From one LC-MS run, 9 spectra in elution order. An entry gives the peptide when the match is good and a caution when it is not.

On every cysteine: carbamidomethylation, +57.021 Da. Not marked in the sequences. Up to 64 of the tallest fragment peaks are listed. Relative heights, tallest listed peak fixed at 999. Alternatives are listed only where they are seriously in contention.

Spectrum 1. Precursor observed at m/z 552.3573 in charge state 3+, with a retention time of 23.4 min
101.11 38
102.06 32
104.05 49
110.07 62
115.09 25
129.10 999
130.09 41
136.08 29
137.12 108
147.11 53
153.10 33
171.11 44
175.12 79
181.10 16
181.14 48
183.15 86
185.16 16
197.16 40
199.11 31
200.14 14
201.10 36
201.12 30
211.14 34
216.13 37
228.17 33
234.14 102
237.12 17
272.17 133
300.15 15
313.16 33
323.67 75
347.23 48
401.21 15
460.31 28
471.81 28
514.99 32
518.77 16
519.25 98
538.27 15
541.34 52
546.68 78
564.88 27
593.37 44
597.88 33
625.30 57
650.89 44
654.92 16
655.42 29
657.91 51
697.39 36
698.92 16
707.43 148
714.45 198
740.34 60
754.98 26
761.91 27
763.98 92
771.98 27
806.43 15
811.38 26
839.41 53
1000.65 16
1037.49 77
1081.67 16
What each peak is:
mz,ion
101.11,a1
102.06,imm E
129.10,y1-18
130.09,y1-17
147.11,y1
211.14,b2-17
216.13,y2-18
228.17,b2
234.14,y2
300.15,LGE internal
347.23,y3
460.31,y4
546.68,parent-17^3
564.88,y10^2
654.92,b12^2
657.91,y12^2
714.45,y13^2
754.98,b14^2
763.98,y14^2
1000.65,y9
Putative peptide: KVLGEKGKNIKIISK
Assignment confidence: firm

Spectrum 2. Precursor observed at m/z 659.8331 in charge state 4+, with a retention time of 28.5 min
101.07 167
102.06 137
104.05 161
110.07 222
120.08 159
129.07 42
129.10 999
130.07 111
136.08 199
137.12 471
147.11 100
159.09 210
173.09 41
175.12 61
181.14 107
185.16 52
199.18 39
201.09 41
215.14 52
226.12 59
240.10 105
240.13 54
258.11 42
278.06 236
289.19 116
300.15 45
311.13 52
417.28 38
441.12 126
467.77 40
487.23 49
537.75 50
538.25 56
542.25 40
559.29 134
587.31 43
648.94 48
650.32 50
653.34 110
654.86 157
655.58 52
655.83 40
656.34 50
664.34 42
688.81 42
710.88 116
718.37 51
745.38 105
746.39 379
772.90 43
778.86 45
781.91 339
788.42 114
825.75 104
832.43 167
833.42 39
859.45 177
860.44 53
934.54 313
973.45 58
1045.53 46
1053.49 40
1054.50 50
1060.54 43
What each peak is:
mz,ion
101.07,imm Q
102.06,imm E
104.05,imm M
129.10,y1-18
136.08,imm Y
147.11,y1
159.09,imm W
258.11,AAD internal
289.19,y3
300.15,LGE internal
417.28,y4
467.77,y8^2
487.23,b8^2
537.75,b9^2
538.25,b9^2 13C
559.29,b5
655.58,parent-17^4
655.83,parent-17^4 13C
710.88,y12^2
745.38,b6
746.39,y13^2
772.90,y14-18^2
778.86,b14-18^2
781.91,y14^2
832.43,y15^2
934.54,y8
973.45,b8
Putative peptide: KLGEMWNNTAADDKQPYEKKAAK
Assignment confidence: good

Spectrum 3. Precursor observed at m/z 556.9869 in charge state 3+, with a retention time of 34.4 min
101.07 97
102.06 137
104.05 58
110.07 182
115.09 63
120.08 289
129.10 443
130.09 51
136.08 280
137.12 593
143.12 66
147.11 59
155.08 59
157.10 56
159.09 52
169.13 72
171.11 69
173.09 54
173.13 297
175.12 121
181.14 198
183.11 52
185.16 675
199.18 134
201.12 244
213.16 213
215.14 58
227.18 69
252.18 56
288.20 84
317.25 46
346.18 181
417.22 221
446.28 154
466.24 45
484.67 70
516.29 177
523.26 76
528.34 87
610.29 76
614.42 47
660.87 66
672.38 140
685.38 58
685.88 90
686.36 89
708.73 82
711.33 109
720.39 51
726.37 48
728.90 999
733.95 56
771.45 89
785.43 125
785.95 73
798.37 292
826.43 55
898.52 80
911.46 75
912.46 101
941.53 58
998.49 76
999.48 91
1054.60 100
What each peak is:
mz,ion
175.12,y1
185.16,a2
213.16,b2
346.18,y4
417.22,y5
516.29,y6
672.38,y8
720.39,y16-17^2
728.90,y16^2
771.45,y9
898.52,b9
1054.60,b11
Putative peptide: VISSANRAVVGVVAGGGR
Assignment confidence: firm

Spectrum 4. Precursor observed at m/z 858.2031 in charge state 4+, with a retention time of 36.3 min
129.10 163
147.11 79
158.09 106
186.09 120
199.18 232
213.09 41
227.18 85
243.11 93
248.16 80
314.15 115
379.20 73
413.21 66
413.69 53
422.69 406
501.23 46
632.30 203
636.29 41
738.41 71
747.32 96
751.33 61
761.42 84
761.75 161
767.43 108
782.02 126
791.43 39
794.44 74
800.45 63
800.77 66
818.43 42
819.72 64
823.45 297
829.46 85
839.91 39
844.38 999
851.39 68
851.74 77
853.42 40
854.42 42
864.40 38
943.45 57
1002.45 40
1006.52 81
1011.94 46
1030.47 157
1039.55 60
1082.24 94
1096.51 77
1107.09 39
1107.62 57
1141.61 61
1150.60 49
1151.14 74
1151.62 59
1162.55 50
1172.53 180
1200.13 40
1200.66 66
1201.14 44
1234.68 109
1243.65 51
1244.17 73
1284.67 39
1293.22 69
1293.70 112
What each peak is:
mz,ion
158.09,a2
186.09,b2
213.09,PD internal
243.11,b3
314.15,b4
413.21,b5
413.69,y8-18^2
422.69,y8^2
632.30,y6
738.41,b22^3
747.32,y7
767.43,b23^3
800.45,b24^3
829.46,b25^3
844.38,y8
943.45,y9
1030.47,y10
1141.61,b23-18^2
1234.68,b25-18^2
1293.22,b26^2
Putative peptide: NAGAVIGKGGKNIKALRTDYNASVSVPDSSGPER isolated at M+1
Assignment confidence: tentative
Next best: NAGAVIGKGGKN(+0.98)IKALRTDYNASVSVPDSSGPER (speculative); NAGAVIGKGGKNIKALRTDYN(+0.98)ASVSVPDSSGPER (speculative)

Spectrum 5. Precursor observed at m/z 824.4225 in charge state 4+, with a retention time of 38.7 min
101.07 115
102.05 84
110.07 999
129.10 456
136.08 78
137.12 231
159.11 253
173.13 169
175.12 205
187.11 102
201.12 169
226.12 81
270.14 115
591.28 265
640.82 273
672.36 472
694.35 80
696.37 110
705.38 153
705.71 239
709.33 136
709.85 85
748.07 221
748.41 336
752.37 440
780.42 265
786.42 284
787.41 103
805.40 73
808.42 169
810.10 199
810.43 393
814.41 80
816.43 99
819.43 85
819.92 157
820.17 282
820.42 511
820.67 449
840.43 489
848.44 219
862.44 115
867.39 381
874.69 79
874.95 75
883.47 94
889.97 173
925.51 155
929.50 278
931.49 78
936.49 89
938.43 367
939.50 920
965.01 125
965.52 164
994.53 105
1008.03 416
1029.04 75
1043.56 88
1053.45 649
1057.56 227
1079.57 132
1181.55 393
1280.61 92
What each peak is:
mz,ion
102.05,imm E
110.07,imm H
175.12,y1
591.28,y11^2
640.82,y12^2
672.36,b18^3
705.38,b19^3
705.71,b19^3 13C
709.33,y13^2
748.07,b20^3
748.41,b20^3 13C
752.37,y7
786.42,b21^3
808.42,y15^2
810.10,b22^3
810.43,b22^3 13C
819.92,parent-18^4
820.17,parent-17^4
820.42,parent-17^4 13C
820.67,parent-17^4 13C2
840.43,b15^2
848.44,b23^3
867.39,y8
889.97,b16^2
938.43,y9
939.50,b17^2
1008.03,b18^2
1053.45,y10
1057.56,b19^2
1181.55,y11
1280.61,y12
Putative peptide: IGVITNRERHPGSFDVVHVKDAN(+0.98)GNSFATR
Assignment confidence: good

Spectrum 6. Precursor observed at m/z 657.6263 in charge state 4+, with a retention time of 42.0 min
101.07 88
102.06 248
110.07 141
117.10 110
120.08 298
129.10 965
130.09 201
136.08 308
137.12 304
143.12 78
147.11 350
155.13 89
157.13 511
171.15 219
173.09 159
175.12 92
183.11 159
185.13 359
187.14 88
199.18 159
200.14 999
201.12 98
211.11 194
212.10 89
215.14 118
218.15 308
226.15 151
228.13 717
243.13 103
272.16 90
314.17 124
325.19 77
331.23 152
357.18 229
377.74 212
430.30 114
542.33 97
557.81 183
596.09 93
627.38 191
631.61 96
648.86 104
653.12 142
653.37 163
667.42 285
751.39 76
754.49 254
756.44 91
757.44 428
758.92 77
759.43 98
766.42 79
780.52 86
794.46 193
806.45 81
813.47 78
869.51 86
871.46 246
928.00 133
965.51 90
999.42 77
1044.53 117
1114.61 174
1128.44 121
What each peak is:
mz,ion
102.06,imm E
129.10,y1-18
130.09,y1-17
136.08,imm Y
147.11,y1
157.13,IA-28 internal
185.13,IA internal
200.14,a2
201.12,y2-17
211.11,b2-17
212.10,PN internal
215.14,LE-28 internal
218.15,y2
226.15,PK internal
228.13,b2
243.13,LE internal
325.19,PNI internal
331.23,y3
357.18,b3
377.74,y7^2
430.30,y4
542.33,y15^3
653.12,parent-17^4
653.37,parent-17^4 13C
754.49,y7
756.44,y14^2
757.44,y20^3
869.51,y8
928.00,b16-18^2
Putative peptide: NLEPKYKELGEKLSKDPNIVIAK isolated at M+1
Assignment confidence: good

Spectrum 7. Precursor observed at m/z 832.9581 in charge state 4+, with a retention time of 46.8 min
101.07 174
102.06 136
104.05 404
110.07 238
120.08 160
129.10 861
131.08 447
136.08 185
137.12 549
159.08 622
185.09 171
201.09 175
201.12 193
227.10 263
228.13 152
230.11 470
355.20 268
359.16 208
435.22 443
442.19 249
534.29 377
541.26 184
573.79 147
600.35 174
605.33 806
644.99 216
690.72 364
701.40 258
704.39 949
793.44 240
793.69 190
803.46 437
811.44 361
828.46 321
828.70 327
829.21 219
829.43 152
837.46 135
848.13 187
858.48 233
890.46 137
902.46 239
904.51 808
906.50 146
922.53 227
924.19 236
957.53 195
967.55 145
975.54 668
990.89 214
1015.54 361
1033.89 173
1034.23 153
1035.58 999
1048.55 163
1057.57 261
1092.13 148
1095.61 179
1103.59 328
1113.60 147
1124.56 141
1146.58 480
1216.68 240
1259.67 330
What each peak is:
mz,ion
101.07,imm Q
102.06,imm E
104.05,imm M
129.10,y1-18
131.08,a2
159.08,b2
201.09,AE internal
201.12,TV internal
227.10,PE internal
228.13,GGI internal
230.11,b3
355.20,PEK internal
359.16,b4
435.22,y5
442.19,b5-18
534.29,y6
541.26,b6-18
573.79,b12^2
605.33,y7
690.72,y21^3
704.39,y8
793.44,y32^4
793.69,y32^4 13C
803.46,y9
828.46,parent-18^4
828.70,parent-17^4
858.48,y18^2
902.46,b10
904.51,y10
922.53,y19^2
924.19,y28^3
957.53,y11-18
975.54,y11
990.89,y30^3
1015.54,b11
1035.58,y21^2
1048.55,b21-17^2
1092.13,y22^2
1103.59,y12
1113.60,b22^2
1146.58,b12
1216.68,y13
1259.67,b13
Putative peptide: SAAETVTKGGIMLPEKSQGKVLQATVVAVGSGSK
Assignment confidence: firm

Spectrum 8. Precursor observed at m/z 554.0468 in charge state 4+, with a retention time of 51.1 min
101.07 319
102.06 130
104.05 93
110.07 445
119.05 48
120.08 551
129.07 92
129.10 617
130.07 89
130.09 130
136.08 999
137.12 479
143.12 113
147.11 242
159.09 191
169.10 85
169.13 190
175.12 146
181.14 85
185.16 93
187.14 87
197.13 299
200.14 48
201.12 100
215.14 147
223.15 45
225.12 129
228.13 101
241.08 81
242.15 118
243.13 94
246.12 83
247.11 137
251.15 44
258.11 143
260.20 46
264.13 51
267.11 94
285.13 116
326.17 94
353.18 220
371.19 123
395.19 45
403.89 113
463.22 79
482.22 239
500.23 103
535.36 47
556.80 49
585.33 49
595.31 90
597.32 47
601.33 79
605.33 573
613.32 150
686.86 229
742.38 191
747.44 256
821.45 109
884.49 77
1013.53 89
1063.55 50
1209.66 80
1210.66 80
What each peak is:
mz,ion
101.07,imm Q
102.06,a1
110.07,imm H
120.08,imm F
129.10,y1-18
130.09,y1-17
136.08,imm Y
147.11,y1
169.13,PV-28 internal
197.13,PV internal
200.14,VQ-28 internal
215.14,a2
225.12,b2-18
228.13,VQ internal
242.15,LQ internal
243.13,b2
258.11,QE internal
260.20,y2
267.11,EH internal
326.17,PVE internal
353.18,b3-18
371.19,b3
403.89,y10^3
482.22,b4-18
500.23,b4
535.36,y4
556.80,y9^2
595.31,b5-18
601.33,PDKFL internal
605.33,y10^2
613.32,b5
686.86,y11^2
742.38,y12-17^2
747.44,y6
884.49,y7
1013.53,y8
1209.66,y10
1210.66,y10 13C
Putative peptide: ELQELVQYPVEHPDKFLK isolated at M+1
Assignment confidence: good

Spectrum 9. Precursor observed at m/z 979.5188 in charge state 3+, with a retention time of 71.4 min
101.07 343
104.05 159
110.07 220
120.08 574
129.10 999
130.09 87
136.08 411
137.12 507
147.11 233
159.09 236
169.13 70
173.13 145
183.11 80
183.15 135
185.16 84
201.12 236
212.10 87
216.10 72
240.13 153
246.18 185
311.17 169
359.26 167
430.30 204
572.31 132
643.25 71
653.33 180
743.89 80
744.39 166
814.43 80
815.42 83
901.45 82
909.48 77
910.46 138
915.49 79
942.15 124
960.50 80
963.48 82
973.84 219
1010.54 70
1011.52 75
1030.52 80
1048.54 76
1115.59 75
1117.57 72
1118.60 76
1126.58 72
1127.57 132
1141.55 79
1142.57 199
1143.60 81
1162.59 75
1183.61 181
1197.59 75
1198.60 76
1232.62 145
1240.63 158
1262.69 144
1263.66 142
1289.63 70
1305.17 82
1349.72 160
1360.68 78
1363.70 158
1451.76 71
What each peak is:
mz,ion
101.07,imm Q
120.08,imm F
129.10,y1-18
130.09,y1-17
147.11,y1
173.13,a2
183.11,b2-18
201.12,b2
246.18,y2
311.17,b3-18
359.26,y3
430.30,y4
572.31,b5
743.89,b13^2
814.43,b7
901.45,b17-17^2
973.84,parent-17^3
1011.52,b9-18
1117.57,y21-18^2
1126.58,y21^2
1197.59,b22^2
1240.63,y23^2
1262.69,y12
1289.63,b24^2
1349.72,y13
Putative peptide: ISQKDIEQSIKSETSGSFEDALLAIVK
Assignment confidence: firm

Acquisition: Taxonomy: Homo sapiens. The sample: material: cell lysate; method: SILAC, Q Exactive; silac pair: MCF-10A vs MCF-7. Protein digestion was performed with trypsin. Fragmentation type: HCD.